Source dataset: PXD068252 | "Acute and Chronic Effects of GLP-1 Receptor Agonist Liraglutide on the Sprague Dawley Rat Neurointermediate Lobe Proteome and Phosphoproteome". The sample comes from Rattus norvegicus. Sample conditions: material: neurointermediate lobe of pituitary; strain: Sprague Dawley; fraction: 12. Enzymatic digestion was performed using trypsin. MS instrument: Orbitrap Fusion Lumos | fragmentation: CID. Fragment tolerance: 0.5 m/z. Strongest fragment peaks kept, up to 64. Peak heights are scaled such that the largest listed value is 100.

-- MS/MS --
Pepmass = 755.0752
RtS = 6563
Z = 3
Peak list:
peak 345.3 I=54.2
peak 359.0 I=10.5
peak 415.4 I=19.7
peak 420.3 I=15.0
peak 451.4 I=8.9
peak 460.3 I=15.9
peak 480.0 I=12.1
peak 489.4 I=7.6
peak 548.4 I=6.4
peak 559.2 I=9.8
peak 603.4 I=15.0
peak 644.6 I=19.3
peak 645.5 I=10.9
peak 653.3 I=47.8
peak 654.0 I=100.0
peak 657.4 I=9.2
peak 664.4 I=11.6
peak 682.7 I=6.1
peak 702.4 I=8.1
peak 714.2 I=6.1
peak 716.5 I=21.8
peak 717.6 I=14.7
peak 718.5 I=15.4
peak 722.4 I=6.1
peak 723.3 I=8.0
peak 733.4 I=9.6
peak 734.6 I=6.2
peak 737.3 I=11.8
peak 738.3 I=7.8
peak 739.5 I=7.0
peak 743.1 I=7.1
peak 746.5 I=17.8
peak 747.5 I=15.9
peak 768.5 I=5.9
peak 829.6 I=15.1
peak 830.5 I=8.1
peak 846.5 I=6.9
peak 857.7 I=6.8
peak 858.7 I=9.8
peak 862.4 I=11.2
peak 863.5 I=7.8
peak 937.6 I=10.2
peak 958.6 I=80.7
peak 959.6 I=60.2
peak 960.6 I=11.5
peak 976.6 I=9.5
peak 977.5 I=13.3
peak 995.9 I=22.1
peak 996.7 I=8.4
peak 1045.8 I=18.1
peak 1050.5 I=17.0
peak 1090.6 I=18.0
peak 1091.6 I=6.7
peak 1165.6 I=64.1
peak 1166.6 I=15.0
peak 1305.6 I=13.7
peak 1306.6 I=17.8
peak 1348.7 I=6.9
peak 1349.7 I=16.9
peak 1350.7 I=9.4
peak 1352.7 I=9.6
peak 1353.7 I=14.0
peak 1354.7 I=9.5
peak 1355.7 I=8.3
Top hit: (tmtpro)-AINLLEPMTNDPVNYVR
Certainty: 99%
Molecular formula: C94[13C]7H164N24[15N]2O30S
Monoisotopic mass: 2262.2003 Da
Precursor mass error: +1.5 ppm
Explained intensity: 35%
Taxon: Rattus norvegicus
Observed mass: 2262.204 Da
Peptide ends: one end was not made by the enzyme
Residues the ladder does not order: A1-I2, P7-T9, P12-Y15, V16-R17
Matched peaks:
958.6 → b6
959.6 → b6 iso1
653.3 → y11 2+
995.9 → b15 2+
716.5 → b4
747.5 → y6
829.6 → b5
603.4 → b3
420.3 → y3-NH3
1305.6 → y11
480.0 → y8-H2O 2+ or b6 2+
862.4 → y7
359.0 → b4 2+
976.6 → y8
830.5 → b5 iso1
863.5 → y7 iso1
489.4 → b2